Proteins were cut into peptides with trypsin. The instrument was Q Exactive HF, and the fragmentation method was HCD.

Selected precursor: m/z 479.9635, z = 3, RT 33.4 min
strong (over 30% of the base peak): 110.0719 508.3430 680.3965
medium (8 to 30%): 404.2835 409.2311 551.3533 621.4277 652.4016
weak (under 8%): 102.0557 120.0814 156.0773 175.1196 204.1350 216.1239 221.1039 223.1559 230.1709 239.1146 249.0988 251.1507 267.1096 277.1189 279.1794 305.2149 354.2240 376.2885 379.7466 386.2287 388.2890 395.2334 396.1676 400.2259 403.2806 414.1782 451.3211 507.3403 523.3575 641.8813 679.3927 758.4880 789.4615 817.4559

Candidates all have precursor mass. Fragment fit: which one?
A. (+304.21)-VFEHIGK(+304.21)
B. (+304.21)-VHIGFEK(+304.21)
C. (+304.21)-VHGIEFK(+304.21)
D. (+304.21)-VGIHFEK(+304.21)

A, (+304.21)-VFEHIGK(+304.21). Looking at matched b and y ions, we get 10 for A, 2 for B, 2 for C and 2 for D.

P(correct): 0.99
Assigned peaks: 451.3211: y(1), 508.3430: y(2), 621.4277: y(3), 758.4880: y(4), 379.7466: y(4)^2, 404.2835: b(1), 551.3533: b(2), 680.3965: b(3), 817.4559: b(4), 409.2311: b(4)^2, 400.2259: b(4)-H2O^2, 376.2885: a(1), 523.3575: a(2), 652.4016: a(3), 789.4615: a(4), 223.1559: internal-HI-CO, 239.1146: internal-EH-CO, 249.0988: internal-EH-H2O, 251.1507: internal-HI, 267.1096: internal-EH, 277.1189: internal-FE, 396.1676: internal-FEH-H2O, 414.1782: internal-FEH, 102.0557: imm(E), 110.0719: imm(H), 120.0814: imm(F), 305.2149: intact tag